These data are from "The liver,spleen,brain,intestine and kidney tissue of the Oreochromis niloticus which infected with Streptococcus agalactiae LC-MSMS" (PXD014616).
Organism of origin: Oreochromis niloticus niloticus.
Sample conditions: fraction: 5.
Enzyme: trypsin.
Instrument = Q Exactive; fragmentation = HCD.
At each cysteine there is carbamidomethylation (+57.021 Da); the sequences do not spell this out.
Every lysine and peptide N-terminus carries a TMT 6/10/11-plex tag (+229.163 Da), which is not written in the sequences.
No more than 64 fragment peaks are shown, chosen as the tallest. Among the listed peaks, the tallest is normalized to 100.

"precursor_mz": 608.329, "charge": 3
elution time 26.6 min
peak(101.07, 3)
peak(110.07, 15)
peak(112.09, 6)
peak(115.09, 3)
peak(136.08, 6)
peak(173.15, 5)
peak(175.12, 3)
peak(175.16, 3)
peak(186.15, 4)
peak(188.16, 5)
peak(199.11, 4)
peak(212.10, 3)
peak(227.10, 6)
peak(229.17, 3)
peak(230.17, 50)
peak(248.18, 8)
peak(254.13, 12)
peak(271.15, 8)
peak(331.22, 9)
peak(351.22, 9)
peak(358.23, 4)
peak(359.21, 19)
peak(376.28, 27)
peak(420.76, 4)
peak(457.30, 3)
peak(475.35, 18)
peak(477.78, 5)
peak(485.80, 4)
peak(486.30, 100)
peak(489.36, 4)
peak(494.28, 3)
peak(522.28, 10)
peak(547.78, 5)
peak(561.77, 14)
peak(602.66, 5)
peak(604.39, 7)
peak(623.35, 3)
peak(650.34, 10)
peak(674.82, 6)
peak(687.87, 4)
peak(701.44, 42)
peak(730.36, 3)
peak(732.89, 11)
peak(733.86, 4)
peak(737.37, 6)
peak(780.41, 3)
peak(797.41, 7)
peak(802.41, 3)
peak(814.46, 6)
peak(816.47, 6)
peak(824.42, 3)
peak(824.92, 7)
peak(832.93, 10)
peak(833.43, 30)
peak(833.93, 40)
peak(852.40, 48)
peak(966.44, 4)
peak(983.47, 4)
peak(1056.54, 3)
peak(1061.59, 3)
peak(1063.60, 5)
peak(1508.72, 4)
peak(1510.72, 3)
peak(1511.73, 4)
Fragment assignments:
y1 +K	376.28
y2 +V	475.35
y3 +E	604.39
y4 +P	701.44
y4^2+	351.22
y6^2+ +NR	486.30
y10^2+	732.89
b1 +E	359.21
b2 +Y	522.28
b3 +Q	650.34
b4 +S	737.37
b5 +D	852.40
b6 +N	966.44
b7^2+ +R	561.77
b9^2+ +PE	674.82
y5-17^2+	420.76
y6-17^2+	477.78
a1	331.22
a2	494.28
prec-17^3+	602.66
internal-PE-28	199.11
internal-PE	227.10
internal-NR	271.15
immonium Q	101.07
immonium R-17	112.09
immonium Y	136.08
cleaved tag	230.17
Plausible peptides:
1. EYQSDNRPEVK: 0.99
Mods: only the fixed ones
Molecular formula: C73[13C]8H129N19[15N]2O26
Calculated mass: 1821.9627 Da
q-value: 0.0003
Source protein: THO complex subunit 2 (THOC2, A0A669BCB8)
Location: 383-393
Stretches of unproven order: none